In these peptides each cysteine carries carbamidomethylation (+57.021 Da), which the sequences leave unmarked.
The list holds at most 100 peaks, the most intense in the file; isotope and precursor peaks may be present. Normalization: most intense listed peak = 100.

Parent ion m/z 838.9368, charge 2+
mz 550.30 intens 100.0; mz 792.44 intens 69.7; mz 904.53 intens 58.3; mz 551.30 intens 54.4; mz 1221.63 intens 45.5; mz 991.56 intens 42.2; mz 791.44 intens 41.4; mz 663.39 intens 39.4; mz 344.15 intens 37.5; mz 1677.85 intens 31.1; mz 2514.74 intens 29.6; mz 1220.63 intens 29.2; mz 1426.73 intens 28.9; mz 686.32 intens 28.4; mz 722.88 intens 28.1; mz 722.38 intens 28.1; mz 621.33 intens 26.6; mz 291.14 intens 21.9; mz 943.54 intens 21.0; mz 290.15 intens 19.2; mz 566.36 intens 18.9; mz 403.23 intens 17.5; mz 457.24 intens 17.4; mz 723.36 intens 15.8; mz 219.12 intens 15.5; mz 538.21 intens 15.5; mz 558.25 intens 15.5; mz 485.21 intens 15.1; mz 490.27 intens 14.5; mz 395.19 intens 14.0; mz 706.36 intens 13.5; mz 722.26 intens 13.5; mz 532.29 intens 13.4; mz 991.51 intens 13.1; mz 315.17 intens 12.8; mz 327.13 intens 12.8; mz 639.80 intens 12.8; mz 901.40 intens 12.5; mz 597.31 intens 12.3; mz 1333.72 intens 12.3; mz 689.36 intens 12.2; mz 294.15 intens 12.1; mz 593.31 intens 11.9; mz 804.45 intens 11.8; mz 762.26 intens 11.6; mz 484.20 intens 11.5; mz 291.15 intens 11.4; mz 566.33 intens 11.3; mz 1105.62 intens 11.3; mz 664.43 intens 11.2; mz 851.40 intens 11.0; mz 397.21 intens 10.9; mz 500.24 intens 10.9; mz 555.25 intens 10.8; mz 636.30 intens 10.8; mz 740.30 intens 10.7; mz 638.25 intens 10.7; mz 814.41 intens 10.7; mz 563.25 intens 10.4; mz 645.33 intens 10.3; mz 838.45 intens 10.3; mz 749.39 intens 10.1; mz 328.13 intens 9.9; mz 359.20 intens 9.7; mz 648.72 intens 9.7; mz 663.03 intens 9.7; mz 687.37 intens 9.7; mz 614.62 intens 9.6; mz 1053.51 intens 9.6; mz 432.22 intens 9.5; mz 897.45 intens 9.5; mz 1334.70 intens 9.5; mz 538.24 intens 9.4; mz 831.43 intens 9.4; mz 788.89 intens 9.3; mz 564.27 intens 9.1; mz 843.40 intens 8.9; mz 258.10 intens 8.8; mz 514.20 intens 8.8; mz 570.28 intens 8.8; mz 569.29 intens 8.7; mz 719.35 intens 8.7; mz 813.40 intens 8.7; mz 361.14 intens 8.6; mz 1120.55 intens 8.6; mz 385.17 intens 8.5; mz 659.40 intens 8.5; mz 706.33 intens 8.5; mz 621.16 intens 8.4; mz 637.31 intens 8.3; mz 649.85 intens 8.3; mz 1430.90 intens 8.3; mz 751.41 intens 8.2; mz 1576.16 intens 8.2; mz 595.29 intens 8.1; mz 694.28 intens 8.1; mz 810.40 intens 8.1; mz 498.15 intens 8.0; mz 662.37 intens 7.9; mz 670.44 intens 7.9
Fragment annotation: 290.15 (y2) | 403.23 (y3) | 550.30 (y4) | 663.39 (y5) | 791.44 (y6) | 904.53 (y7) | 991.56 (y8) | 1220.63 (y10) | 1333.72 (y11) | 344.15 (b3) | 457.24 (b4) | 686.32 (b6) | 532.29 (y4-H2O) | 722.38 (y12-H2O²⁺) | 722.88 (y12-NH3²⁺) | 327.13 (b3-NH3) | 555.25 (b5-NH3) | 315.17 (internal NSI) | 551.30 (y4 M+1)
Candidates:
- TNQIDNSIQIFLDR: confident
Modified residues: none
Explained intensity: 37%
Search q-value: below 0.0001
Protein's organism: Schizosaccharomyces pombe
Measured neutral mass: 1675.859 Da
Residues the ladder does not order: T1-Q3, D5-N6, D13-R14

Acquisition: Taxon: Schizosaccharomyces pombe 927. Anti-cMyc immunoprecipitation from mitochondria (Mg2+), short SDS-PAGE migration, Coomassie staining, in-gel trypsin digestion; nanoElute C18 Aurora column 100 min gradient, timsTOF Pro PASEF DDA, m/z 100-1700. Digestion enzyme: trypsin. Mass spectrometer used: timsTOF Pro.